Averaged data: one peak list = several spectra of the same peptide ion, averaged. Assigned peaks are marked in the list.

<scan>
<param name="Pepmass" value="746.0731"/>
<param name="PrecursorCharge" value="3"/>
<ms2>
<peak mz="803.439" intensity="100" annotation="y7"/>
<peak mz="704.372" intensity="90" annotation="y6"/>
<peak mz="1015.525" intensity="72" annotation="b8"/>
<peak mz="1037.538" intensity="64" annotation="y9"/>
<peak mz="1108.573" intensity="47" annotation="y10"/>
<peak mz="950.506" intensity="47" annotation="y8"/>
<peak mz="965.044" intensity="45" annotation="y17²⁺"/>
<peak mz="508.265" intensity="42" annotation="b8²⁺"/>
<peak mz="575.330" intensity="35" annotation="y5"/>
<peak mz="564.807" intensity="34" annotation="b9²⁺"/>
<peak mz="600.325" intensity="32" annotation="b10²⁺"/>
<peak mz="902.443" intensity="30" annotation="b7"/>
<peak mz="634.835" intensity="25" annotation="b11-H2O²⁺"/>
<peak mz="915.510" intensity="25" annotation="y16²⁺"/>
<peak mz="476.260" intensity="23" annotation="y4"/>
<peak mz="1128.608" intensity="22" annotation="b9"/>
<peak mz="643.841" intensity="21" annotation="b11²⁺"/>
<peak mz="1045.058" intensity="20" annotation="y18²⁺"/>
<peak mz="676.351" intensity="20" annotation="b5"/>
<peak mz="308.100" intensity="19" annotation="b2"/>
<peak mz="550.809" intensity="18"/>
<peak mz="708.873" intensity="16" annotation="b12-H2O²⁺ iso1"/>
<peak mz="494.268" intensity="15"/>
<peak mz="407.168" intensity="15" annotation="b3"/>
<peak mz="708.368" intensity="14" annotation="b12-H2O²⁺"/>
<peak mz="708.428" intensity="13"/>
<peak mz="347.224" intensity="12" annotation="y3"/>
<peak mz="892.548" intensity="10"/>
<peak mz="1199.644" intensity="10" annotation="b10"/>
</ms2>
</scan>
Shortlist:
- FC[Carbamidomethyl]VLRPELIASFVEVESIK, probability 0.99
Modifications: carbamidomethylation on C2; Elemental formula: C103H166N24O29S; Calculated mass: 2235.1973 Da; Matched intensity: 94%; Backbone bonds with an ion: 14 of 18

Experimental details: Taxon: Zea mays. Fragmentation = CID.